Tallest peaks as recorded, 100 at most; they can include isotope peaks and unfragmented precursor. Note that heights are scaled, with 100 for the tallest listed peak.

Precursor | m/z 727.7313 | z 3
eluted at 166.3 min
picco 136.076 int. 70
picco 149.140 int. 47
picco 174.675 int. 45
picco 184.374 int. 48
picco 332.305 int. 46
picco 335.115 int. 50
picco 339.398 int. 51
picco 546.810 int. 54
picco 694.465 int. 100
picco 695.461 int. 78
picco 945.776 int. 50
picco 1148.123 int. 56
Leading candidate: FTSYIGMGYAPSVLPPVILR
P(correct): 0.60
Observed mass: 2180.172 Da
Ion assignments: 136.076 [Y immonium] | 694.465 [y6+]

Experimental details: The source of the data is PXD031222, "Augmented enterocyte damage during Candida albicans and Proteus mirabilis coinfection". The study covers Candida albicans and Proteus mirabilis HI4320. The study asks why coinfection of enterocytes with Candida albicans and Proteus mirabilis causes more host cell damage than either microbe alone. For proteomics, P. mirabilis was grown in plain cell culture medium (KBM) or in Candida-conditioned KBM (CCM) for 5 h. Bacterial pellets (proteome) and supernatants (secretome) were analysed to compare hemolysin HpmA abundance. Experimental condition: strain: HI4320; medium: KBM cell culture medium; treatment: none (unconditioned medium); time: 5 h. For digestion, trypsin was used. Which instrument? Q Exactive HF.